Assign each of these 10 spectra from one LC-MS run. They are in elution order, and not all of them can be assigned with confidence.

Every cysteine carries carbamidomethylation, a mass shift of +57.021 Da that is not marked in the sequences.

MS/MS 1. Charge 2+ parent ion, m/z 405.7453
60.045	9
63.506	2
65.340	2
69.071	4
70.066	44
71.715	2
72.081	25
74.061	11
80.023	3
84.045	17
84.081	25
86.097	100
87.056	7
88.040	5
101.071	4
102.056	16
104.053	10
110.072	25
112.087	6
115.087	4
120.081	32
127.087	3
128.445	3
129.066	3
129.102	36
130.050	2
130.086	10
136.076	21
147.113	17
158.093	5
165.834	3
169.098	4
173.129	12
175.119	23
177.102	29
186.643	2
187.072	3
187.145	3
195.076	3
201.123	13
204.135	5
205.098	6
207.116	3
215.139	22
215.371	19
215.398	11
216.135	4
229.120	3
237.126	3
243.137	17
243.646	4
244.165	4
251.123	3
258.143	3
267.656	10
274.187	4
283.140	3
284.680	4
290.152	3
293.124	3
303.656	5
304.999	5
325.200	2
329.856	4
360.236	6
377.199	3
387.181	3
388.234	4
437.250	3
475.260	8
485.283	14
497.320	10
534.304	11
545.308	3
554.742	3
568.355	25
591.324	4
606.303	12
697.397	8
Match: IEAPRPK
Match probability: 0.70
What each peak is: y1 = 147.113, y2 = 244.165, y4 = 497.320, y5 = 568.355, y5++ = 284.680, y6 = 697.397, b2 = 243.137, y1-H2O = 129.102, y1-NH3 = 130.086, a2 = 215.139, internal APR = 325.200, immonium P = 70.066, immonium E-H2O = 84.045, immonium K-NH3 = 84.081, immonium L/I = 86.097, immonium E = 102.056, immonium R-NH3 = 112.087

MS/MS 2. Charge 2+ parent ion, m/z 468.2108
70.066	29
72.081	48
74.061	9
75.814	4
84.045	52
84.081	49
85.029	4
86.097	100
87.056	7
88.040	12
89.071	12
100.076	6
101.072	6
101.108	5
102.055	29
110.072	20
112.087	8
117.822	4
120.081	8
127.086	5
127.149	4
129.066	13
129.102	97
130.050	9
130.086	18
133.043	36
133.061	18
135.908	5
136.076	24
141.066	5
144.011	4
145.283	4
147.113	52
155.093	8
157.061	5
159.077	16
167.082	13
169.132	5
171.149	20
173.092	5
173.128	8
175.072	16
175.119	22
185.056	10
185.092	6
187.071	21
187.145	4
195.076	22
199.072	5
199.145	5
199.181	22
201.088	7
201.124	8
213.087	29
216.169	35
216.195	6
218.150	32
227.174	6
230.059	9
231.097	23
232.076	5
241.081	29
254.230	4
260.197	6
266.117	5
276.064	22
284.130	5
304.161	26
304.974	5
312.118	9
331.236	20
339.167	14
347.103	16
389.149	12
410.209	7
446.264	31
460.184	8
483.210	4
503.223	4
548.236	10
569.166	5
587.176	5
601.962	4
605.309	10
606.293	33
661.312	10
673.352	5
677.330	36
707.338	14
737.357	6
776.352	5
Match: EEACDLAK
Match probability: 0.98
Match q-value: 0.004
What each peak is: y1 = 147.113, y2 = 218.150, y3 = 331.236, y4 = 446.264, y5 = 606.293, y6 = 677.330, y6++ = 339.167, y1-H2O = 129.102, y1-NH3 = 130.086, y2-NH3 = 201.124, b2-H2O = 241.081, b3-H2O = 312.118, b5-H2O = 587.176, a1 = 102.055, a2 = 231.097, internal ACD = 347.103, internal CDL = 389.149, internal ACDL = 460.184, immonium E-H2O = 84.045, immonium K-NH3 = 84.081, immonium L/I = 86.097, immonium D = 88.040, immonium K = 101.108, immonium C(cam) = 133.043

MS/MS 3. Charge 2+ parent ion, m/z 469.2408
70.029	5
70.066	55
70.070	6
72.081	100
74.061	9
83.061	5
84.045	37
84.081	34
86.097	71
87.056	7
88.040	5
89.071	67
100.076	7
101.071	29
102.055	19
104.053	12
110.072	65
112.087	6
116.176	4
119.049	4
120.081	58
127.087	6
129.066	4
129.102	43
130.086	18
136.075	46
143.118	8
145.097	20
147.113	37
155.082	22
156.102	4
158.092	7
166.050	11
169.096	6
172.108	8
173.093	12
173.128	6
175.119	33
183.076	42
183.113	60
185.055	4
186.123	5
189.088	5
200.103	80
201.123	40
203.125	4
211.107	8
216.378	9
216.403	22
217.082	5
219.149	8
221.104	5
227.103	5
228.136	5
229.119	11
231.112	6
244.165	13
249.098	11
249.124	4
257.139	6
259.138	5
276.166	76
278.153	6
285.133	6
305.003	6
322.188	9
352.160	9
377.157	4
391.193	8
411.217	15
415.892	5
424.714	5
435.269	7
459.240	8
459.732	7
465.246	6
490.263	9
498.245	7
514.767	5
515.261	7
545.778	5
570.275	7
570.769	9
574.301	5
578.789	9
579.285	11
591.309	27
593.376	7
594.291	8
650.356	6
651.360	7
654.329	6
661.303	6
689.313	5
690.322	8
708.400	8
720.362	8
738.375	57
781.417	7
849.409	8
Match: AQFTVDTR
Match probability: 0.95
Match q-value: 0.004
What each peak is: y1 = 175.119, y2 = 276.166, y3 = 391.193, y4 = 490.263, y5 = 591.309, y6 = 738.375, b2 = 200.103, y1-NH3 = 158.092, y2-NH3 = 259.138, y6-H2O = 720.362, y7-NH3 = 849.409, y7-H2O++ = 424.714, b2-NH3 = 183.076, a2 = 172.108, immonium V = 72.081, immonium T = 74.061, immonium Q-NH3 = 84.045, immonium D = 88.040, immonium Q = 101.071, immonium R-NH3 = 112.087, immonium F = 120.081

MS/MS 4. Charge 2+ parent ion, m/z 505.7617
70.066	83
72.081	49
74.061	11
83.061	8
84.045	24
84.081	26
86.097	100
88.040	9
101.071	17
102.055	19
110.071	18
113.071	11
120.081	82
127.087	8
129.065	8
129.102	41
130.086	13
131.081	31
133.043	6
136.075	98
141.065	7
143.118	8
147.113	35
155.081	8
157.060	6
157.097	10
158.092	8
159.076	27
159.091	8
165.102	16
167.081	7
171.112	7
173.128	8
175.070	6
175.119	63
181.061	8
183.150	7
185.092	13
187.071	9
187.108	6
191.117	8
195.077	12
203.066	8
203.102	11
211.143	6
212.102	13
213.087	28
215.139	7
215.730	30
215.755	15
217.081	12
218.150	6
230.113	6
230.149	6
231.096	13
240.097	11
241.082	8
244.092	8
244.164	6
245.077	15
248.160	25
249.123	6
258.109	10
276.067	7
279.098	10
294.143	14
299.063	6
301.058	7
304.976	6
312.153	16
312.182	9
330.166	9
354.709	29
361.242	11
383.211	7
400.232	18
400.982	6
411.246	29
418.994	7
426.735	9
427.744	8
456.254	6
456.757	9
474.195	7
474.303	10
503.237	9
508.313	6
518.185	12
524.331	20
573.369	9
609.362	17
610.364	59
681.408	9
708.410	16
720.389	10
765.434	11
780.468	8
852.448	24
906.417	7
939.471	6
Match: ASDQTFLTK
Match probability: 0.95
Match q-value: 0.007
What each peak is: y1 = 147.113, y2 = 248.160, y3 = 361.242, y4 = 508.313, y5 = 609.362, y7 = 852.448, y7++ = 426.735, y8 = 939.471, b2 = 159.076, y1-H2O = 129.102, y1-NH3 = 130.086, y2-H2O = 230.149, y6-NH3 = 720.389, b2-H2O = 141.065, a2 = 131.081, immonium T = 74.061, immonium Q-NH3 = 84.045, immonium K-NH3 = 84.081, immonium L/I = 86.097, immonium D = 88.040, immonium Q = 101.071, immonium F = 120.081
Probable co-eluting peptide: QEYDESGPSIVHR, charge 3, m/z 506.24; its peaks: y1 = 175.119, b2 = 258.109, y3 = 411.246, y4 = 524.331, y6 = 708.410, y7 = 765.434

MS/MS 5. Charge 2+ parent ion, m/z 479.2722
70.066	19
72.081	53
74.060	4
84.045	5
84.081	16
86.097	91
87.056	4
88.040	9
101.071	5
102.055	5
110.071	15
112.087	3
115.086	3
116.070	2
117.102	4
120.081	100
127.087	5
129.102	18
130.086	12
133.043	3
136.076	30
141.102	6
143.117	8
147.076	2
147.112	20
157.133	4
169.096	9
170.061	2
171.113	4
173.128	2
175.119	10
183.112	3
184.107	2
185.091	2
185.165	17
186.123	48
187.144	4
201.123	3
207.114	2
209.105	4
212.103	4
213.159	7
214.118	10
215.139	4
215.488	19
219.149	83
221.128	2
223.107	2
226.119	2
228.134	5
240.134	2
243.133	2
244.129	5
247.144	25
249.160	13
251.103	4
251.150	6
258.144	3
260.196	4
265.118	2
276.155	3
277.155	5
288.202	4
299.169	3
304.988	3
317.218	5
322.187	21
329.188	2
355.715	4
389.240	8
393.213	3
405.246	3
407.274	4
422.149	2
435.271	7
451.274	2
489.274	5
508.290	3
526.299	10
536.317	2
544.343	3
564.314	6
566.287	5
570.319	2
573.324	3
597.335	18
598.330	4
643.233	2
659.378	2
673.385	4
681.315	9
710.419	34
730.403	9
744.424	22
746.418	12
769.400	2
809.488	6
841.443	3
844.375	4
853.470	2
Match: NVAENLGLK
Match probability: 0.75
What each peak is: y1 = 147.112, y2 = 260.196, y3 = 317.218, y5 = 544.343, y6 = 673.385, y7 = 744.424, b2 = 214.118, y1-H2O = 129.102, y1-NH3 = 130.086, b7-NH3 = 681.315, a1 = 87.056, a2 = 186.123, immonium V = 72.081, immonium E-H2O = 84.045, immonium K-NH3 = 84.081, immonium L/I = 86.097, immonium E = 102.055

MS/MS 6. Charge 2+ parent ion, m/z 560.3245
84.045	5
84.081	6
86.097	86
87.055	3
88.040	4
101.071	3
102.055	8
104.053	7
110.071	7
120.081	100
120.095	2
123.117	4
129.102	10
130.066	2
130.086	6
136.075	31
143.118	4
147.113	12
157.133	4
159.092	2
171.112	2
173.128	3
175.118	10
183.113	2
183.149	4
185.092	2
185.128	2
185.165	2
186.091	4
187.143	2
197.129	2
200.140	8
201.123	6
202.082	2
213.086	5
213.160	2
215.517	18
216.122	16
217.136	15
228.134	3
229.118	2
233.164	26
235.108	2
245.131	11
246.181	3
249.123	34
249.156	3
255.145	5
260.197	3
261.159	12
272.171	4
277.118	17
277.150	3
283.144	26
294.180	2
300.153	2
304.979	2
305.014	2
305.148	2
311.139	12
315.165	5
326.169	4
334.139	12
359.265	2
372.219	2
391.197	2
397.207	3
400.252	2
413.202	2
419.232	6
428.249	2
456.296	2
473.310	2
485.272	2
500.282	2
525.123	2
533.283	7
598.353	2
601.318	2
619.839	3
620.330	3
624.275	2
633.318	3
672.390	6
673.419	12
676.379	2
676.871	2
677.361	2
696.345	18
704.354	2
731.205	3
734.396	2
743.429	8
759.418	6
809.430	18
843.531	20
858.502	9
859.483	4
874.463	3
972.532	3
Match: FEGILSNIVK
Match probability: 0.90
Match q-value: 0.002
What each peak is: y1 = 147.113, y2 = 246.181, y3 = 359.265, y4 = 473.310, y6 = 673.419, y8 = 843.531, b2 = 277.118, b3 = 334.139, b8 = 874.463, y1-H2O = 129.102, y1-NH3 = 130.086, a2 = 249.123, internal EGI = 300.153, internal LSN = 315.165, internal ILSN = 428.249, immonium E-H2O = 84.045, immonium K-NH3 = 84.081, immonium L/I = 86.097, immonium N = 87.055, immonium E = 102.055, immonium F = 120.081

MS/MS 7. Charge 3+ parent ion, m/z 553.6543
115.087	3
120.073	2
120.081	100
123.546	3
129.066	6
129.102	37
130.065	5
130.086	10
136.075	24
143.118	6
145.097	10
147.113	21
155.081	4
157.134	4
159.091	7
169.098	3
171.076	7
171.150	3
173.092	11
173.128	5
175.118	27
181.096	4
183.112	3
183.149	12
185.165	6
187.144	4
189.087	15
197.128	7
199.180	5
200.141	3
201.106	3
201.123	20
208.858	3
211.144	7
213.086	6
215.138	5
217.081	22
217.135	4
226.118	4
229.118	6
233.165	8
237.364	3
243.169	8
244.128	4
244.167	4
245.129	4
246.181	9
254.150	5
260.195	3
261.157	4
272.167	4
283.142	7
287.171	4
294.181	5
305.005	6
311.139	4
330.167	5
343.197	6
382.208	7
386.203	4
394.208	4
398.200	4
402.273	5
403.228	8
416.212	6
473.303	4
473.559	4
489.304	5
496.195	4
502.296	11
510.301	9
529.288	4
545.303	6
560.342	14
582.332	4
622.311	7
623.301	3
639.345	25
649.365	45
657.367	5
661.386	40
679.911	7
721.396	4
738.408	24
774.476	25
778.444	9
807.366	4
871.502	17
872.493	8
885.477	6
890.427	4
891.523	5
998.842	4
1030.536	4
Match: DIKPANVFITASGVVK
Match probability: 0.99
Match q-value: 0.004
What each peak is: y1 = 147.113, y2 = 246.181, y3++ = 173.128, y4 = 402.273, y5 = 489.304, y6 = 560.342, y7 = 661.386, y8 = 774.476, b2 = 229.118, b6 = 639.345, b7 = 738.408, b8 = 885.477, y1-H2O = 129.102, y1-NH3 = 130.086, y10-NH3++ = 502.296, b5-H2O++ = 254.150, b6-NH3 = 622.311, b7-NH3 = 721.396, a2 = 201.123, internal SGV-H2O = 226.118, internal SGV = 244.128, internal PAN = 283.142, internal SGVV = 343.197, internal PANV = 382.208, immonium F = 120.081

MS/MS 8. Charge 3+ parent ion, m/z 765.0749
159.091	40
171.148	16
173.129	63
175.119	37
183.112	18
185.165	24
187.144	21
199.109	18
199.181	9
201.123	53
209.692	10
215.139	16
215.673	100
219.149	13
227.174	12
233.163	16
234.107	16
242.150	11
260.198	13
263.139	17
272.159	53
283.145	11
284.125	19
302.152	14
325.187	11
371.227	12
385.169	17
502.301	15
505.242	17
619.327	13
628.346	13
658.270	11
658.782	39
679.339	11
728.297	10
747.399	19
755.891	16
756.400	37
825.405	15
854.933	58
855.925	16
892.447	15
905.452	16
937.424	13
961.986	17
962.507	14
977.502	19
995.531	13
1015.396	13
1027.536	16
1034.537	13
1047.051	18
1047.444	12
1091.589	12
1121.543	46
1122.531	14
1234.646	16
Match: SLAVLTPTEFISSSNDNTIRK
Match probability: 0.90
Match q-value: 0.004
What each peak is: y9 = 1034.537, y10 = 1121.543, y11 = 1234.646, y13++ = 755.891, y15++ = 854.933, y16++ = 905.452, y17++ = 961.986, y19++ = 1047.051, b2 = 201.123, b3 = 272.159, b4 = 371.227, b2-H2O = 183.112, a2 = 173.129

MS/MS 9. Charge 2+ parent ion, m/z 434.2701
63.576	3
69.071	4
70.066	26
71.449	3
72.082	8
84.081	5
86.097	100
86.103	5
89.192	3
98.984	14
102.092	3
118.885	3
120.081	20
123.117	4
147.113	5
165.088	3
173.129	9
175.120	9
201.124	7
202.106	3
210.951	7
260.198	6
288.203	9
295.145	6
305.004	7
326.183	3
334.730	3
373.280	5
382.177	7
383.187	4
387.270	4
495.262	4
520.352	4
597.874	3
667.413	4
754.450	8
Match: ISFFLLK
Match probability: 0.45
Next best: LSFFLLK, 0.45
I/L variants: identical fragment masses.
What each peak is (best match): y1 = 147.113, y2 = 260.198, y3 = 373.280, y4 = 520.352, y5 = 667.413, y6 = 754.450, b2 = 201.124, b4 = 495.262, a2 = 173.129, internal FF = 295.145, internal SFF = 382.177, immonium K-NH3 = 84.081, immonium L/I = 86.097, immonium F = 120.081

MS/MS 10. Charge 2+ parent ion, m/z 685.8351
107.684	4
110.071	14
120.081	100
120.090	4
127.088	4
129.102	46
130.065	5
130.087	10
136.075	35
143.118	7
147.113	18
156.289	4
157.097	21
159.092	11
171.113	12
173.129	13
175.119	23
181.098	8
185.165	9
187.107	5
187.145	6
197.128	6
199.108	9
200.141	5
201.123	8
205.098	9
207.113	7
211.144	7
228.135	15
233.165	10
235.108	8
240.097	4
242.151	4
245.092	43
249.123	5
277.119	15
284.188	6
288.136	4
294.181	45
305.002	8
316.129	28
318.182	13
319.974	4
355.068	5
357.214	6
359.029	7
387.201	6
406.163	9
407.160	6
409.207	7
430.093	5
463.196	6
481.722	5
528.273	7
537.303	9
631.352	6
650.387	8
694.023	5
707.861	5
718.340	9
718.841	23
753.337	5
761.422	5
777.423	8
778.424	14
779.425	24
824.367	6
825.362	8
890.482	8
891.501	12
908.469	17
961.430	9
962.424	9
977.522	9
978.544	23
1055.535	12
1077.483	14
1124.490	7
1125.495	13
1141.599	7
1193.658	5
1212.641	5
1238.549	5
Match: EWFLKEEDFK
Match probability: 0.65
What each peak is: y1 = 147.113, y2 = 294.181, y3 = 409.207, y7 = 908.469, y8 = 1055.535, y8++ = 528.273, b2 = 316.129, b3 = 463.196, b8 = 1077.483, y1-H2O = 129.102, y1-NH3 = 130.087, a2 = 288.136, immonium F = 120.081, immonium W = 159.092

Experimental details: The sample was digested using trypsin. Fragmentation by HCD; spectra measured on Q Exactive HF-X.